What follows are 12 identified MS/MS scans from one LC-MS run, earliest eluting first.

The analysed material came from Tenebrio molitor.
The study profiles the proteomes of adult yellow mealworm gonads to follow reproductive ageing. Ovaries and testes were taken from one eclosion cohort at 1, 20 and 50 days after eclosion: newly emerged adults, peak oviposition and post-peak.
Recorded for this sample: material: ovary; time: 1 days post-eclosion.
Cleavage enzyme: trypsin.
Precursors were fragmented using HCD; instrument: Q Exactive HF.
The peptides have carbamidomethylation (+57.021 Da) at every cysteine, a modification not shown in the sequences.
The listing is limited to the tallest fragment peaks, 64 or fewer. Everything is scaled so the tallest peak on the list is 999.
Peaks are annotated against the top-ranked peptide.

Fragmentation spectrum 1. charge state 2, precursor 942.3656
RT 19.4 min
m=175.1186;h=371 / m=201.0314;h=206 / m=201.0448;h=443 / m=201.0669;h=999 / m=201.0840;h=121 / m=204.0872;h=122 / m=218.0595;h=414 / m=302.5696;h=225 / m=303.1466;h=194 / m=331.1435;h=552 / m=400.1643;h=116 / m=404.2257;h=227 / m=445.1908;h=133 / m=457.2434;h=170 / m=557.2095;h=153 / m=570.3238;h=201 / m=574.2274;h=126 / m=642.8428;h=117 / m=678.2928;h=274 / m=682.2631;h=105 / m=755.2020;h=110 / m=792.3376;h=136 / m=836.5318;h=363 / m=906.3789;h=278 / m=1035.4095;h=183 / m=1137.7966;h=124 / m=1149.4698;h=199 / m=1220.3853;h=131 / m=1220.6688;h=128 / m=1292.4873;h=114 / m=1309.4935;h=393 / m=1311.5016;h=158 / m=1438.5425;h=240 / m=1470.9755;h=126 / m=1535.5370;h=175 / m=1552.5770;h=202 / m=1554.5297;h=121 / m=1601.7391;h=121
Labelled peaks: y1+ +R 175.1186, y3+ +TQ 404.2257, y6+ +GGC 678.2928, y7+ +N 792.3376, y8+ +N 906.3789, y9+ +E 1035.4095, y10+ +N 1149.4698, y11+ +C 1309.4935, y12+ +E 1438.5425, y13+ +N 1552.5770, b2+ +CG 218.0595, b3+ +I 331.1435, b4+ +N 445.1908, b5+ +E 574.2274, y11-NH3+ 1292.4873, y13-NH3+ 1535.5370, b5-NH3+ 557.2095, a3+ 303.1466
Matches:
1. CGINECNENNGGCTQR isolated at M+1 (99%)
Intensity explained: 51%
Bond coverage: 11 of 15
Observed mass: 1882.717 Da (M+1 peak)

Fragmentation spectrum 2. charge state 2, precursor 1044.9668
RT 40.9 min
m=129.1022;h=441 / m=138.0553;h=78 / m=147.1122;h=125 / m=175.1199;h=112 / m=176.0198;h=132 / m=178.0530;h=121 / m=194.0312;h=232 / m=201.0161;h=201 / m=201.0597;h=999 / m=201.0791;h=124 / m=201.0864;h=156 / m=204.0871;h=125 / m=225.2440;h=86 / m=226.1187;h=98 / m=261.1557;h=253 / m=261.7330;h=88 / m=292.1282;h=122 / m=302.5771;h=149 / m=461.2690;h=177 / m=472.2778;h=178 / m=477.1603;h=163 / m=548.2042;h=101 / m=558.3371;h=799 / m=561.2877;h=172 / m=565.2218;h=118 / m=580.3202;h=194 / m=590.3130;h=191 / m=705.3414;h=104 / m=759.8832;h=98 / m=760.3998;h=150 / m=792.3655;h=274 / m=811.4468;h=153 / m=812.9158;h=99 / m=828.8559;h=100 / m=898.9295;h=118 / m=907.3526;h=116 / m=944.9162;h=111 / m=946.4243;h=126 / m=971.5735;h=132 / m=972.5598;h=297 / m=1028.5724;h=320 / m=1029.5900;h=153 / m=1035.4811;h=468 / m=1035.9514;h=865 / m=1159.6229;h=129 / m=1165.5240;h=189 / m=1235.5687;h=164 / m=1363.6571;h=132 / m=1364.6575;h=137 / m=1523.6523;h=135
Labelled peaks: y1+ +K 147.1122, y2+ +N 261.1557, y4+ +SL 461.2690, y5+ +E 590.3130, y6+ +D 705.3414, y7+ +S 792.3655, y10+ +SGV 1035.4811, y12+ +AE 1235.5687, y13+ +K 1363.6571, b2+ +QY 292.1282, b5+ +SDA 565.2218, y1-H2O+ 129.1022, b4-NH3+ 477.1603, b5-NH3+ 548.2042, b8-NH3+ 907.3526, p-NH3++ 1035.9514, y13+ 13C 1364.6575
Matches:
1. QYSDACKAESGVSDESLNK isolated at M+1 (99%)
Intensity explained: 38%
Bond coverage: 11 of 18
Observed mass: 2087.919 Da (M+1 peak)

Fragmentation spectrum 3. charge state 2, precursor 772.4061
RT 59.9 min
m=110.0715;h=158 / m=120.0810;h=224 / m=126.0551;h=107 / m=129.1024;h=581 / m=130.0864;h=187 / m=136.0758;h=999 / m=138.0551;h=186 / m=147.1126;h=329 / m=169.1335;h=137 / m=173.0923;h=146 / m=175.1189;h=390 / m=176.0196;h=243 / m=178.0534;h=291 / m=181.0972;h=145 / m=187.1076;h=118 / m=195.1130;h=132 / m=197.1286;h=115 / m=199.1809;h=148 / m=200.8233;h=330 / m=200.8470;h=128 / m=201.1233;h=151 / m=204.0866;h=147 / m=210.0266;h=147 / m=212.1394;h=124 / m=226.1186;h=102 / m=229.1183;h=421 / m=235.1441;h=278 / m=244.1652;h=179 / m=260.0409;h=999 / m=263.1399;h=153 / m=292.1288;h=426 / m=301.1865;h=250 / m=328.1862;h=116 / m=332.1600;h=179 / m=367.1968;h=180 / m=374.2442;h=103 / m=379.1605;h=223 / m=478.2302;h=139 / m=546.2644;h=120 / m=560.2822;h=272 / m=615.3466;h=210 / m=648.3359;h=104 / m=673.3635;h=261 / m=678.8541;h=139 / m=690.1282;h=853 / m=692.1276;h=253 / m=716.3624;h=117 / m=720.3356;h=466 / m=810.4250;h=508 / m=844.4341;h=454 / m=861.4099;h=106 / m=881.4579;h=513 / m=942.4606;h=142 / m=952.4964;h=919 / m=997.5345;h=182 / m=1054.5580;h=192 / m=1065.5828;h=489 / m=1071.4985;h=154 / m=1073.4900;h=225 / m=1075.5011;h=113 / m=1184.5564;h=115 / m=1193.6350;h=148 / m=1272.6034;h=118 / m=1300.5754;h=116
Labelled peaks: y1+ +R 175.1189, y5+ 560.2822, y6+ +L 673.3635, y7+ +H 810.4250, y8+ +A 881.4579, y9+ +A 952.4964, y10+ +I 1065.5828, y11+ +Q 1193.6350, y12++ +Y 678.8541, b2+ +VS 187.1076, b4+ +YQ 478.2302, b3-H2O+ 332.1600, b7-NH3+ 716.3624, internal SYQ 379.1605, immonium H 110.0715, immonium Y 136.0758
Matches:
1. VSYQIAAHLAQGER isolated at M+1 (99%)
Intensity explained: 33%
Bond coverage: 9 of 13
Observed mass: 1542.798 Da (M+1 peak)

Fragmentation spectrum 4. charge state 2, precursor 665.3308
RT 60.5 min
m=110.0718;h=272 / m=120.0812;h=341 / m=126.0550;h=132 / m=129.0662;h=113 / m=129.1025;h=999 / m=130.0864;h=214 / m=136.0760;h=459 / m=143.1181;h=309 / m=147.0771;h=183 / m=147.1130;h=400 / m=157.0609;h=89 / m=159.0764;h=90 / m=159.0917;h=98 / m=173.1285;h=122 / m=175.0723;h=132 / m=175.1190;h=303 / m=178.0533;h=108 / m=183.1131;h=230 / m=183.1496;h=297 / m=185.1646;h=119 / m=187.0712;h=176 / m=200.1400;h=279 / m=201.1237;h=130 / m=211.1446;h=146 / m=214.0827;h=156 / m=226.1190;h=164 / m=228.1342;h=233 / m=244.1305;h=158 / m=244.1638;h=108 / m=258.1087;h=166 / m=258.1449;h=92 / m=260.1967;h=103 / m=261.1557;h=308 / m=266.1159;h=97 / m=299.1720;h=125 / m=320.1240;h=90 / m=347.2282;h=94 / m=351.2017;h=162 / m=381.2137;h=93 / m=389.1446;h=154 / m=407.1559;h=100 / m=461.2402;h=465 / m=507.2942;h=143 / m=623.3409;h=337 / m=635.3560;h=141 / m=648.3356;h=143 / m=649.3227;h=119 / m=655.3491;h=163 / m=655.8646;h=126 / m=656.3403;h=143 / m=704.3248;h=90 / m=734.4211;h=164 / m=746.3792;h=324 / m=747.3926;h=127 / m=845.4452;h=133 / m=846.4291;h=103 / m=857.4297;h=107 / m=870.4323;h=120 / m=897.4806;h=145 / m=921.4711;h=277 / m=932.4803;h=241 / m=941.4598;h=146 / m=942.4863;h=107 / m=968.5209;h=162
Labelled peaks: y1+ +K 147.1130, y2+ +N 261.1557, y4+ +FV 507.2942, y5+ +Q 635.3560, y6+ +V 734.4211, y7+ +Y 897.4806, y8+ +A 968.5209, b2+ +SS 175.0723, y1-H2O+ 129.1025, y1-NH3+ 130.0864, y2-NH3+ 244.1305, b2-H2O+ 157.0609, b3-H2O+ 214.0827, a2+ 147.0771, internal GEA 258.1087, immonium F 120.0812, immonium Y 136.0760
Matches:
1. SSGEAYVQFVNK isolated at M+1 (99%)
Intensity explained: 36%
Bond coverage: 8 of 11
Observed mass: 1328.647 Da (M+1 peak)

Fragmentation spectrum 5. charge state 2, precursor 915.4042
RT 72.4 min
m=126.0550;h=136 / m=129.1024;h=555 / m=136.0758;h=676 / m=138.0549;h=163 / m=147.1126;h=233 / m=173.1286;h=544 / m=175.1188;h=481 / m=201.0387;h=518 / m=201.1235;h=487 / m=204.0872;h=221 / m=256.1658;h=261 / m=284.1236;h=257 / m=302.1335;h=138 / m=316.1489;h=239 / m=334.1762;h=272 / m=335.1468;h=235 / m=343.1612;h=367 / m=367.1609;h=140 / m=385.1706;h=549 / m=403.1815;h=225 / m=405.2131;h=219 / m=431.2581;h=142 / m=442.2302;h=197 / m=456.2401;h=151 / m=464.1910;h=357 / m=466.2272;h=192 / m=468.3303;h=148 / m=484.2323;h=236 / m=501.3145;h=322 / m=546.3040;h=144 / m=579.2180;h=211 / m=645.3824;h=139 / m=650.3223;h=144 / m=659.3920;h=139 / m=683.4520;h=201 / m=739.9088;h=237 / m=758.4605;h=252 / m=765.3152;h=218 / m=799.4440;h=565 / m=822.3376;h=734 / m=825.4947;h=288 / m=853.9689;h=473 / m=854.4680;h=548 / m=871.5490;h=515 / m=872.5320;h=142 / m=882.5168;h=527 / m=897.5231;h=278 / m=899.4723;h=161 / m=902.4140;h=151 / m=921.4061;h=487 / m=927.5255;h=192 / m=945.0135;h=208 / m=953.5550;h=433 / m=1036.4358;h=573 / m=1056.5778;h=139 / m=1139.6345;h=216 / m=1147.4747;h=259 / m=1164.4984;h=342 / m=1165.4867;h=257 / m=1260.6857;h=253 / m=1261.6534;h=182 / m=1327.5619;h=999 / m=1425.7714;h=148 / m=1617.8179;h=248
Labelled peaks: y1+ +R 175.1188, y2+ +C 335.1468, y3+ +E 464.1910, y4+ +D 579.2180, y6+ +SV 765.3152, y7+ +G 822.3376, y8+ +V 921.4061, y9+ +D 1036.4358, y10+ +Q 1164.4984, y11+ +Y 1327.5619, b2+ +TV 201.1235, b3+ +D 316.1489, b4+ +S 403.1815, y10-NH3+ 1147.4747, b4-H2O+ 385.1706, b5-H2O+ 484.2323, a2+ 173.1286, internal VDS-H2O 284.1236, internal VDS 302.1335, internal QDV 343.1612, immonium Y 136.0758
Matches:
1. TVDSVYQDVGSVDECR isolated at M+1 (99%)
Intensity explained: 44%
Bond coverage: 13 of 15
Observed mass: 1828.794 Da (M+1 peak)

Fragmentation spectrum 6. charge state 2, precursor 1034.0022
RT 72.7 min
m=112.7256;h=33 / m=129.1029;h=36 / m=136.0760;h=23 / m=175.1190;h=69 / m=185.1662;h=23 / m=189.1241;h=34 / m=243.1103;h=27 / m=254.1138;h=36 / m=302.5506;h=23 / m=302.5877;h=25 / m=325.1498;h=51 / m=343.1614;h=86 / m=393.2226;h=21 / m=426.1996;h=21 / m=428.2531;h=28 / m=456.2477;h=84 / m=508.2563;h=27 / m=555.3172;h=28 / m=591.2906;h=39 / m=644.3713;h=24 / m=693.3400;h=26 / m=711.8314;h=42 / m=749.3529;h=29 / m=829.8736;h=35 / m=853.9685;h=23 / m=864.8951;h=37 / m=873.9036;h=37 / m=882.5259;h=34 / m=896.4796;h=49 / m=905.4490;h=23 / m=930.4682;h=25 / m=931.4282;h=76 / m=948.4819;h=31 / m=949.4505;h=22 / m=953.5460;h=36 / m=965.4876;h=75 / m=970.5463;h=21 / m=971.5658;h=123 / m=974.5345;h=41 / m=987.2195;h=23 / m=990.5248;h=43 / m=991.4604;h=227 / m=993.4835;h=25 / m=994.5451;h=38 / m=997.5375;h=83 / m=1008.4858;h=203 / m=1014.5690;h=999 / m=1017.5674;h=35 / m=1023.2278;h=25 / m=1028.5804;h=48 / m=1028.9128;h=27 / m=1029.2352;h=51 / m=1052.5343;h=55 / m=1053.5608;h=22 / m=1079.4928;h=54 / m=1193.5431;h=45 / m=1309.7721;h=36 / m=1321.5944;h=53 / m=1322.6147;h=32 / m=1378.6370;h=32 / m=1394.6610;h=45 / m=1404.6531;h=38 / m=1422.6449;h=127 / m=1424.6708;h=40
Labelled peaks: y2+ +VA 189.1241, y7+ 644.3713, b5+ 591.2906, b7+ +GT 749.3529, b10+ +CGL 1079.4928, b11+ +N 1193.5431, b12+ +Q 1321.5944, b13+ +T 1422.6449, b13++ 711.8314, b13-H2O+ 1404.6531, b17-H2O++ 873.9036, a13+ 1394.6610, immonium Y 136.0760
Matches:
1. VYRGDGTCGLNQTPSSAIVA isolated at M+1 (90%)
Intensity explained: 15%
Bond coverage: 7 of 19
Observed mass: 2065.990 Da (M+1 peak)

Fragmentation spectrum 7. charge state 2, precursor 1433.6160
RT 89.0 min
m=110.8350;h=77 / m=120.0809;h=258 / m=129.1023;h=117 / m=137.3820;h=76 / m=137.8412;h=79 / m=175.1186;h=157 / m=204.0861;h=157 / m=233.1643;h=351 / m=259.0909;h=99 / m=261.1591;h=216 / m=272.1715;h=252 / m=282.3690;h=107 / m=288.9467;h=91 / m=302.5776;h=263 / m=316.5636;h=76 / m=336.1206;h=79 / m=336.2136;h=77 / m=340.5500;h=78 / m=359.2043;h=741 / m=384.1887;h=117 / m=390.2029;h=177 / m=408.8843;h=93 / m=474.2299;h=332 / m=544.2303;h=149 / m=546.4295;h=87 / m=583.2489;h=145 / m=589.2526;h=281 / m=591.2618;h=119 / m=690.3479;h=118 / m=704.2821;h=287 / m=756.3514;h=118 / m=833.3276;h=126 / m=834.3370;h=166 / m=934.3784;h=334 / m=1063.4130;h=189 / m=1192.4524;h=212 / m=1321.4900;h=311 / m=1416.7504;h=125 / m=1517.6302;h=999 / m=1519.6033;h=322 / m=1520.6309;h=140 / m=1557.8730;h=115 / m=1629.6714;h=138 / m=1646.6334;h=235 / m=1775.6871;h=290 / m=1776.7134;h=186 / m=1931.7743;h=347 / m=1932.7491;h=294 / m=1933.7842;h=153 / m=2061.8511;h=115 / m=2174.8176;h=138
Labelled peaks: y1+ +R 175.1186, y2+ +P 272.1715, y3+ +S 359.2043, y4+ +D 474.2299, y5+ +D 589.2526, y6+ +D 704.2821, y7+ +E 833.3276, y8+ +T 934.3784, y9+ +E 1063.4130, y10+ +E 1192.4524, y11+ +E 1321.4900, y13+ +PV 1517.6302, y15+ +EE 1775.6871, y17+ +GV 1931.7743, b2+ +FI 261.1591, b3+ +E 390.2029, b7+ 690.3479, y14-NH3+ 1629.6714, a2+ 233.1643, internal EE 259.0909, immonium F 120.0809, y7+ 13C 834.3370
Matches:
1. FIESGGVDGAGVEEPVEEETEDDDSPR isolated at M+2 (99%)
Intensity explained: 62%
Bond coverage: 17 of 26
Observed mass: 2865.217 Da (M+2 peak)

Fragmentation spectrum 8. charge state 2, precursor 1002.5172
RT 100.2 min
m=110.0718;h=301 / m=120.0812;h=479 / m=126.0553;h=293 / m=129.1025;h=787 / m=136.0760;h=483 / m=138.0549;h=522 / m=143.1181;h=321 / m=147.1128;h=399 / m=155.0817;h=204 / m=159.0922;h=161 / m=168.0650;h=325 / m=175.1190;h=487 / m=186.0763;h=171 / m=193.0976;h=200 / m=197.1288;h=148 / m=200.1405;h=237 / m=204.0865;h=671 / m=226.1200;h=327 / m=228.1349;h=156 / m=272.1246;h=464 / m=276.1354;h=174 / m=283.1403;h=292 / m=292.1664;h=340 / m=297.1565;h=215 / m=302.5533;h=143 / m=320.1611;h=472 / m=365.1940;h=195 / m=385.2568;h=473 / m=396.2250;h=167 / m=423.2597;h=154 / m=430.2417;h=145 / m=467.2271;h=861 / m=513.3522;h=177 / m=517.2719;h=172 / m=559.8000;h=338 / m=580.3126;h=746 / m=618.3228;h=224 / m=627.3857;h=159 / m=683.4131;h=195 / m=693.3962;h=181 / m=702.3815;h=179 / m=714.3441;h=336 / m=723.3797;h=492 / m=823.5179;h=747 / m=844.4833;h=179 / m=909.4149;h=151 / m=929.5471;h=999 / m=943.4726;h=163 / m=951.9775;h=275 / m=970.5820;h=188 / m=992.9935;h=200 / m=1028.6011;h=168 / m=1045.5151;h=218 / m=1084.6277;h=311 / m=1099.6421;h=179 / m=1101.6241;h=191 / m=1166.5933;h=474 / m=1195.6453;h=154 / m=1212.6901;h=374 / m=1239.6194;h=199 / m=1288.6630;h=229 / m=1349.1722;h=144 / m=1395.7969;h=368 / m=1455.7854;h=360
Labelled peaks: y1+ +R 175.1190, y3+ +PL 385.2568, y4+ +K 513.3522, y7+ +PVN 823.5179, y8+ +F 970.5820, y9+ +N 1084.6277, y10+ +Q 1212.6901, y12+ +GW 1455.7854, b3+ +GDV 272.1246, immonium F 120.0812, immonium W 159.0922
Matches:
1. GDVFQGWQNFPVNKPLR isolated at M+2 (90%)
2. GDVFQ[+0.9840]GWQNFPVNKPLR isolated at M+1 (5%)
The 1 Da shift has two readings: isotope or deamidation.
Intensity explained: 21%
Bond coverage: 9 of 16
Observed mass: 2003.020 Da (M+2 peak)

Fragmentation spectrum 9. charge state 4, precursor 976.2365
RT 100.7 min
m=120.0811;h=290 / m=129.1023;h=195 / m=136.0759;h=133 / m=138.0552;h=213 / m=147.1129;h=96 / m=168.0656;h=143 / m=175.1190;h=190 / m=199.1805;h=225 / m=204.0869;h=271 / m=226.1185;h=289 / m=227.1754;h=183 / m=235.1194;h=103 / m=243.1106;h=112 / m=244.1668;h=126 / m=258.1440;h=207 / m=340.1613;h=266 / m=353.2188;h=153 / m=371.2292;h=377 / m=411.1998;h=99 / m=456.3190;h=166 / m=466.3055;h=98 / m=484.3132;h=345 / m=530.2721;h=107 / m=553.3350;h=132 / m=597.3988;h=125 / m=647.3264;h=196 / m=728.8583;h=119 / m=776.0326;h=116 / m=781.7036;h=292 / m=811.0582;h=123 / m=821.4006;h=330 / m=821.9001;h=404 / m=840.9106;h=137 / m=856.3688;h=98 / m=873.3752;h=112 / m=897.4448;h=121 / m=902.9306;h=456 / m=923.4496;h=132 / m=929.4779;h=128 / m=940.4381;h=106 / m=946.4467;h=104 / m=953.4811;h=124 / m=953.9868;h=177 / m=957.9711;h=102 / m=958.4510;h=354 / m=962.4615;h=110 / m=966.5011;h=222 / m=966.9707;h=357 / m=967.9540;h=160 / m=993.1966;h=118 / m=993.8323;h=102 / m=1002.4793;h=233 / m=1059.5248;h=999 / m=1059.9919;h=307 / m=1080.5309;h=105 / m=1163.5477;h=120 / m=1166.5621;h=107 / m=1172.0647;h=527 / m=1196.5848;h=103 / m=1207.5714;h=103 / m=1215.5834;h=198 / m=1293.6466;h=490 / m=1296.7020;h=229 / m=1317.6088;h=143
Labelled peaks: y1+ +R 175.1190, y8+ 1059.5248, y8++ 530.2721, y9+ +H 1196.5848, y10+ +P 1293.6466, y10++ 647.3264, y11++ +Y 728.8583, y13++ +GQ 821.4006, y14++ +Y 902.9306, y15++ +Q 966.9707, y16++ +A 1002.4793, y19++ +PQN 1172.0647, y19+++ 781.7036, y20++ +S 1215.5834, y22++ +GF 1317.6088, b2+ +LL 227.1754, b4+ +SG 371.2292, b5+ +I 484.3132, b6+ +L 597.3988, y15-NH3++ 958.4510, y19-NH3++ 1163.5477, b4-H2O+ 353.2188, b5-H2O+ 466.3055, a2+ 199.1805, a5+ 456.3190, internal PQ 226.1185, internal PH 235.1194, internal NQ 243.1106, internal LSG 258.1440, internal PNQ 340.1613, internal PQNA 411.1998, immonium F 120.0811, immonium Y 136.0759, y13++ 13C 821.9001
Matches:
1. LLSGILSPNQNQGFSPQNAQYGQYPHPQQQFQQR isolated at M+3 (95%)
Intensity explained: 67%
Bond coverage: 16 of 33
Observed mass: 3900.917 Da (M+3 peak)

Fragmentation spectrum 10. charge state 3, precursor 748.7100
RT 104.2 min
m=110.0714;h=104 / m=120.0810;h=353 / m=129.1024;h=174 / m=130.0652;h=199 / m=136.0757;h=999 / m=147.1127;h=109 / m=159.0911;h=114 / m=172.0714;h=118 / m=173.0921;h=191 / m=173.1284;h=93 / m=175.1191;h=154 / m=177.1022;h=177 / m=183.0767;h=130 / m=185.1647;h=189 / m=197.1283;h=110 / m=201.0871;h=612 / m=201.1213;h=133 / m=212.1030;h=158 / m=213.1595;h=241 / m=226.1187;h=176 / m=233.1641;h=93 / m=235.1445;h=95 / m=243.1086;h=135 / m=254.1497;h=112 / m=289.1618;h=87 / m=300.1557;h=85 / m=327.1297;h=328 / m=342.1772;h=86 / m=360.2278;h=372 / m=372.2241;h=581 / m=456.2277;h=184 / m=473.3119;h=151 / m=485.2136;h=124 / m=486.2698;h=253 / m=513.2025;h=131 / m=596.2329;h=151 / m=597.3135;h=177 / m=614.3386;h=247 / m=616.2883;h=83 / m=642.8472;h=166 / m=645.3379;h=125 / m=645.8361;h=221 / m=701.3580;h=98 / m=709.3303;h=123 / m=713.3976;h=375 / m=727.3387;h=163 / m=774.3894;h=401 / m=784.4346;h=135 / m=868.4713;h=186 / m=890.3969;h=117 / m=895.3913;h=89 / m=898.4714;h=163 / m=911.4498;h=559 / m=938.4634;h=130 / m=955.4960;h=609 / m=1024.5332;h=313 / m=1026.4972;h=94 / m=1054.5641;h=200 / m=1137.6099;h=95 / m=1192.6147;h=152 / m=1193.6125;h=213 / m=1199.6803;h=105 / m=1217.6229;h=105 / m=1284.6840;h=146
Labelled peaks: y1+ +K 147.1127, y3+ +PQ 372.2241, y4+ +N 486.2698, y6+ +VQ 713.3976, y7+ +A 784.4346, y8+ +N 898.4714, y9+ +G 955.4960, y10+ +V 1054.5641, y11+ +Y 1217.6229, b2+ +EA 201.0871, b3+ +V 300.1557, b9+ 1026.4972, y1-H2O+ 129.1024, y9-NH3+ 938.4634, b2-H2O+ 183.0767, b8-H2O+ 895.3913, a2+ 173.0921, internal GNA 243.1086, internal PND 327.1297, internal VQN 342.1772, internal PNDWTL 727.3387, immonium Y 136.0757, immonium W 159.0911
Matches:
1. EAVPNDWTLYVGNAVQNPQK isolated at M+1 (99%)
Intensity explained: 45%
Bond coverage: 11 of 19
Observed mass: 2243.108 Da (M+1 peak)

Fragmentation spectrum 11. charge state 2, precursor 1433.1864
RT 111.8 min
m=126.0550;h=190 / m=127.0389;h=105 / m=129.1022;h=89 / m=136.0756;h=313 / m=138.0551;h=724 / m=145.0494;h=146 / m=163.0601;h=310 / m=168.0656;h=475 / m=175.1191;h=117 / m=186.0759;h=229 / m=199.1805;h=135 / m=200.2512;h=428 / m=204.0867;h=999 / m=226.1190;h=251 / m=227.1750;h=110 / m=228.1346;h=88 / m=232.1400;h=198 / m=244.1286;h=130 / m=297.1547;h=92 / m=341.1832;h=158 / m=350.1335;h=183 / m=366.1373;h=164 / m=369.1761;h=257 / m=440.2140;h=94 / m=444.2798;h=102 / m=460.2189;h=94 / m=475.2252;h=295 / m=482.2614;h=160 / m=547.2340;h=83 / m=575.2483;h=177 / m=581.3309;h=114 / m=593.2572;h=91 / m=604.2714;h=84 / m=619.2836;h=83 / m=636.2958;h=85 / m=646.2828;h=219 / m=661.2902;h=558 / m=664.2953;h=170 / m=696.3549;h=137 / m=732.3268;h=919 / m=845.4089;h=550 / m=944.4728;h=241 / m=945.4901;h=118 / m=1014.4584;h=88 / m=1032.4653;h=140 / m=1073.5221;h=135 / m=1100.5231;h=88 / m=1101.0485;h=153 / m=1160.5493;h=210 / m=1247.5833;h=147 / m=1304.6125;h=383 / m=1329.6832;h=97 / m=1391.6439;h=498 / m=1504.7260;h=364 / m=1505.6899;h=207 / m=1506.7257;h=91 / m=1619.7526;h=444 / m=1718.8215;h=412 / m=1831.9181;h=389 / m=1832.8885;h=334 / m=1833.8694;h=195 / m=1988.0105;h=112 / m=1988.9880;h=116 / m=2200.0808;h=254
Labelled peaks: y1+ +R 175.1191, y2+ +G 232.1400, y4+ +NE 475.2252, y5+ +E 604.2714, y6+ +G 661.2902, y7+ +A 732.3268, y8+ +I 845.4089, y9+ +V 944.4728, y10+ +E 1073.5221, y11+ +S 1160.5493, y12+ +S 1247.5833, y13+ +G 1304.6125, y14+ +S 1391.6439, y15+ +L 1504.7260, y16+ +D 1619.7526, y17+ +V 1718.8215, y18+ +I 1831.9181, y20+ +GV 1988.0105, y22+ +PD 2200.0808, y22++ 1100.5231, b3+ +GSV 244.1286, b6+ +YAD 593.2572, b7+ +A 664.2953, b11+ 1032.4653, b3-H2O+ 226.1190, b5-H2O+ 460.2189, b6-H2O+ 575.2483, b7-H2O+ 646.2828, b11-H2O+ 1014.4584, a7+ 636.2958, internal YAD 350.1335, internal PDGV 369.1761, internal PDGVI 482.2614, internal PDGVIV 581.3309, immonium Y 136.0756
Matches:
1. GSVYADAPDGVIVDLSGSSEVIAGENEGR isolated at M+2 (99%)
Intensity explained: 59%
Bond coverage: 21 of 28
Observed mass: 2864.358 Da (M+2 peak)

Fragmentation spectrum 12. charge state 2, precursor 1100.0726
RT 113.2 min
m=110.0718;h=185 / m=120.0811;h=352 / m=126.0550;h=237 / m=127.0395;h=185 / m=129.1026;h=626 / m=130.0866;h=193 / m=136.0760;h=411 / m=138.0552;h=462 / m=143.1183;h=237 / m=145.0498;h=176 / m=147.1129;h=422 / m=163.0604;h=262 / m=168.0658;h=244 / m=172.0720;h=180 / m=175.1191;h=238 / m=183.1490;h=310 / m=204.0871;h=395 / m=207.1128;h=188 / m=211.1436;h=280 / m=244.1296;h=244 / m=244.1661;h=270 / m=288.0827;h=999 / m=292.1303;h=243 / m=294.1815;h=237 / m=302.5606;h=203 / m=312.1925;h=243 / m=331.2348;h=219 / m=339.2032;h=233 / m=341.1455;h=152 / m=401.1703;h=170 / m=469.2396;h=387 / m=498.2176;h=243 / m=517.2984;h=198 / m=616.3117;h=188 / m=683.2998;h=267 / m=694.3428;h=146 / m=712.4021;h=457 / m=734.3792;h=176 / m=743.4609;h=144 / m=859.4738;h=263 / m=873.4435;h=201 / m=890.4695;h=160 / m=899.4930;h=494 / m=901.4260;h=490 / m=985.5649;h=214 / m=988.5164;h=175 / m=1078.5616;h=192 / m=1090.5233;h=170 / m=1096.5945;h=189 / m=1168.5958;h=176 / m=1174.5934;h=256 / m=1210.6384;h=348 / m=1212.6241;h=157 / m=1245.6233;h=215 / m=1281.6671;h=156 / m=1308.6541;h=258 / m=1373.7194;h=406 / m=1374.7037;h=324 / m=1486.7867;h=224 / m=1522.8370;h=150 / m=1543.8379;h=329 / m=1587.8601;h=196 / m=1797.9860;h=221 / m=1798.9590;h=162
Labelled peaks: y1+ +K 147.1129, y3+ +AI 331.2348, y5+ +AD 517.2984, y7+ +IL 743.4609, y10+ +SHE 1096.5945, y11+ +N 1210.6384, y12+ +Y 1373.7194, y13+ +L 1486.7867, y14+ +T 1587.8601, y16+ +PL 1797.9860, y16++ 899.4930, b3+ +DGD 288.0827, b4+ +L 401.1703, b5+ +P 498.2176, b9+ 988.5164, y1-H2O+ 129.1026, y1-NH3+ 130.0866, y16-H2O++ 890.4695, b7-H2O+ 694.3428, internal PLT-H2O 294.1815, internal PLT 312.1925, immonium H 110.0718, immonium Y 136.0760
Matches:
1. DGDLPLTLYNSHEILADAIK isolated at M+1 (99%)
Intensity explained: 40%
Bond coverage: 12 of 19
Observed mass: 2198.131 Da (M+1 peak)